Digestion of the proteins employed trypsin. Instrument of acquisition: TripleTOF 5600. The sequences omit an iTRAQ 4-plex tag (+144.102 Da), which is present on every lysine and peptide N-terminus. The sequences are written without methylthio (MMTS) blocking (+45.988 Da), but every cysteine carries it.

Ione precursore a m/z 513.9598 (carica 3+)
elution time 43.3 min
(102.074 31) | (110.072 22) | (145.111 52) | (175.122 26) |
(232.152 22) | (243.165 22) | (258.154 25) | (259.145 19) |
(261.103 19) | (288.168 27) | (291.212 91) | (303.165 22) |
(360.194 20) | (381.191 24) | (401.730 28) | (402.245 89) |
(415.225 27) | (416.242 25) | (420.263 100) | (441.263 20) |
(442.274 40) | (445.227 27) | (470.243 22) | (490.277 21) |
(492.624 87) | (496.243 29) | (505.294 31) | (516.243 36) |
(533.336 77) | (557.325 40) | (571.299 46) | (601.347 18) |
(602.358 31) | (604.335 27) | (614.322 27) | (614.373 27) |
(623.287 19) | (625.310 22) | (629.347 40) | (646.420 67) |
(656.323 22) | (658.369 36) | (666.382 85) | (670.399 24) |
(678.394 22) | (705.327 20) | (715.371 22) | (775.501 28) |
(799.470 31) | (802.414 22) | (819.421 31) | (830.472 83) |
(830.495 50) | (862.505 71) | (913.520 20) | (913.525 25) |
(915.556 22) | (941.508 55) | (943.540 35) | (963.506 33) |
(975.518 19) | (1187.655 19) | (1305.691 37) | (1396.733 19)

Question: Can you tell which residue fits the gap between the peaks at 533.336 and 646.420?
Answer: gap=113.084; residue=leucine or isoleucine (L/I); residue mass=113.084

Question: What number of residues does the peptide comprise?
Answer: The peptide is 9 residues long.

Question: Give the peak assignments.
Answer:
291.212: y1+
420.263: y2+
533.336: y3+
646.420: y4+
862.505: y6+
678.394: b3+
402.245: y2-H2O+
943.540: b6-CH4SO+
602.358: int(KSEL)
145.111: tag ion

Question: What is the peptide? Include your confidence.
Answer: M[+15.9949]NKSELIEK
Certainty: almost certain